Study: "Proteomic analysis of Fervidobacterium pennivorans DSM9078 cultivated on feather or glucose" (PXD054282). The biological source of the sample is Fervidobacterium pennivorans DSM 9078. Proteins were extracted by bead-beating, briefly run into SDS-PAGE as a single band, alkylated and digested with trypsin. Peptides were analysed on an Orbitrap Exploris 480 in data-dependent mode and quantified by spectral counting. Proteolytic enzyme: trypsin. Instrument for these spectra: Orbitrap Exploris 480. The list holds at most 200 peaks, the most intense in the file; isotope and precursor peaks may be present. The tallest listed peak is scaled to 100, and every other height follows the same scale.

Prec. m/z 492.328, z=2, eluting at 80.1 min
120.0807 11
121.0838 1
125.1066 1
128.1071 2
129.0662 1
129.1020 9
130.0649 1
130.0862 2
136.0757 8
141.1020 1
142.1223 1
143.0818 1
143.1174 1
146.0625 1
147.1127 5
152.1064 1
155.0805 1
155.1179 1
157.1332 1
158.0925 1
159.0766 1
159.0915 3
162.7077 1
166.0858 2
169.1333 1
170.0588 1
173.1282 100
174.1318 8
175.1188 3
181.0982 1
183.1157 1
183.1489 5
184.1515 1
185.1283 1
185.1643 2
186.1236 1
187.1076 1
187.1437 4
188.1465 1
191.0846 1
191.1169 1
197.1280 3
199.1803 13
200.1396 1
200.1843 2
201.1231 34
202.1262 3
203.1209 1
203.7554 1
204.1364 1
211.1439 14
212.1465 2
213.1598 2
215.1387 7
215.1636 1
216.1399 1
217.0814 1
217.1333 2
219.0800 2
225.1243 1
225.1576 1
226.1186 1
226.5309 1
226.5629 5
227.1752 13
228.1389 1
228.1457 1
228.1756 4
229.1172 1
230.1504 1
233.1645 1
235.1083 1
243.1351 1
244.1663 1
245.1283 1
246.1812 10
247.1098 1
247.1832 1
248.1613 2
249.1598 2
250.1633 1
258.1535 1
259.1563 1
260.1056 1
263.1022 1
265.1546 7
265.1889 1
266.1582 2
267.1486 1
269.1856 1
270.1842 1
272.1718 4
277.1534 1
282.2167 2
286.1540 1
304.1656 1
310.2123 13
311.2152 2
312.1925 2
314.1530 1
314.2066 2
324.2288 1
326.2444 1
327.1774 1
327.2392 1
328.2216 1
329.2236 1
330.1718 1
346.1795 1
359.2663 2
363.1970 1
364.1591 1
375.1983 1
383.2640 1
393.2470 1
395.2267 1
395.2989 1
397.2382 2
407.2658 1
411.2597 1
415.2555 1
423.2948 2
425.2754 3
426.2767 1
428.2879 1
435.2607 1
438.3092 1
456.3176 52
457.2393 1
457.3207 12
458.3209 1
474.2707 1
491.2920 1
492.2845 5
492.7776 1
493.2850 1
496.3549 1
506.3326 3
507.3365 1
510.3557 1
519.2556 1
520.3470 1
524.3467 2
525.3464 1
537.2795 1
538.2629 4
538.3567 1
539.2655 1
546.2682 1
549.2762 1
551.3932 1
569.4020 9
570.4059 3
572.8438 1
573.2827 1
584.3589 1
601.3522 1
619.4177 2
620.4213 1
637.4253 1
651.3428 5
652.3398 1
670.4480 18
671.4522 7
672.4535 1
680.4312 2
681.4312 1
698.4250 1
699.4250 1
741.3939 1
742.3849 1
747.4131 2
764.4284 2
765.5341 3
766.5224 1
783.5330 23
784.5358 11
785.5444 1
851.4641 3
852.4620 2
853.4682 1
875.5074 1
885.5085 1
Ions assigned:
147.1127  y1
246.1812  y2
359.2663  y3
456.3176  y4
569.4020  y5
670.4480  y6
783.5330  y7
201.1231  b2
314.2066  b3
415.2555  b4
129.1020  y1-H2O
130.0862  y1-NH3
438.3092  y4-H2O
383.2640  y7-H2O++
173.1282  a2
183.1489  int. IP-CO
185.1643  int. LV-CO
187.1437  int. LT-CO
197.1280  int. LT-H2O
199.1803  int. LL-CO
211.1439  int. IP
213.1598  int. LV
215.1387  int. LT
227.1752  int. LL
310.2123  int. PLV
312.1925  int. TIP
324.2288  int. IPL
328.2216  int. LLT
423.2948  int. IPLV
425.2754  int. LTIP
174.1318  a2 isotope
184.1515  int. IP-CO isotope
188.1465  int. LT-CO isotope
200.1843  int. LL-CO isotope
202.1262  b2 isotope
212.1465  int. IP isotope
216.1399  int. LT isotope
247.1832  y2 isotope
311.2152  int. PLV isotope
329.2236  int. LLT isotope
426.2767  int. LTIP isotope
457.3207  y4 isotope
458.3209  y4 2nd isotope
570.4059  y5 isotope
671.4522  y6 isotope
672.4535  y6 2nd isotope
784.5358  y7 isotope
785.5444  y7 2nd isotope
Interpretation: SLLTIPLVK
Estimated probability: 99%
Chemical formula: C47H86N10O12
Calculated mass: 982.6427 Da
Share of listed intensity explained: 72%
Bonds covered: 7 of 8
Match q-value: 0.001
Source protein: Diguanylate cyclase (GGDEF) domain-containing protein (Ferpe_0472, H9UAR8)
Taxon: Fervidobacterium pennivorans
Peptide ends: one end was not made by the enzyme
Residues the ladder does not order: S1-L2